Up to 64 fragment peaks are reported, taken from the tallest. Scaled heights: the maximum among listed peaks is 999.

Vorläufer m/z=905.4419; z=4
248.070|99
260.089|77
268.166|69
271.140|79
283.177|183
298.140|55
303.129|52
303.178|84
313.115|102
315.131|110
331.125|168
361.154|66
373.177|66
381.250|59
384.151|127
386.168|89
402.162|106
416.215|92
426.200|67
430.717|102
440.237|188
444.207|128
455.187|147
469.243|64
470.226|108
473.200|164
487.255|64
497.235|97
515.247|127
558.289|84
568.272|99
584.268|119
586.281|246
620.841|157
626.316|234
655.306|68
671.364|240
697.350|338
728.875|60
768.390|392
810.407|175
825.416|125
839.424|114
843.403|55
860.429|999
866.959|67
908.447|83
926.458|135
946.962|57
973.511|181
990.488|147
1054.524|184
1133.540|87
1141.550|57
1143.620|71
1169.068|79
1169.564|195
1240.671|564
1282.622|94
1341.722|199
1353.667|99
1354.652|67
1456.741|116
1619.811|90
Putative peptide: LSDGAAAPGKADDIAGTQSC[Carbamidomethyl]IYDTPGLLPHWHQR
Confidence: confident
Modified residues: carbamidomethylation on C20
Molecular formula: C157H240N46O51S
Intensity explained: 75%
Neutral mass: 3617.738 Da
Residues the ladder does not order: L1-G4, P8-D12, D13-I14, G16-Q18, G26-L27, P29-H30, Q33-R34
Identified fragments:
303.178,y2
440.237,y3
626.316,y4
860.429,y6
430.717,y6 2+
973.511,y7
487.255,y7 2+
1143.620,y9
1240.671,y10
620.841,y10 2+
1341.722,y11
671.364,y11 2+
1456.741,y12
728.875,y12 2+
1619.811,y13
810.407,y13 2+
866.959,y14 2+
946.962,y15 2+
990.488,y16 2+
1133.540,y19 2+
1169.068,y20 2+
373.177,b4
444.207,b5
515.247,b6
586.281,b7
1054.524,b12
1282.622,b14
1353.667,b15
843.403,y6-NH3
298.140,b3-H2O
426.200,b5-H2O
497.235,b6-H2O
568.272,b7-H2O
416.215,a5
558.289,a7
248.070,internal SC[Carbamidomethyl]
260.089,internal SDG
268.166,internal PGL
271.140,internal GAAA
283.177,internal PGK
315.131,internal DGAA
331.125,internal SDGA
361.154,internal SC[Carbamidomethyl]I
381.250,internal PGLL
469.243,internal PGKAD
584.268,internal PGKADD
1169.564,y20 2+ isotope

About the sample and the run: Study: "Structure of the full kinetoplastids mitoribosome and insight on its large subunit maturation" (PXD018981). Organisms in this study: Leishmania tarentolae and Trypanosoma cruzi cruzi. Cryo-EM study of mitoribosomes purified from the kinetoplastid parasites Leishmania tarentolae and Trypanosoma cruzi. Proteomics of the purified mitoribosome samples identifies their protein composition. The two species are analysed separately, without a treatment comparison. Proteins precipitated in cold ammonium acetate/methanol, digested with trypsin, analysed by nanoLC-MS/MS on a Q Exactive Plus with EASY-nanoLC 1000, label-free. The proteins underwent trypsin digestion. MS2 fragmentation method: HCD.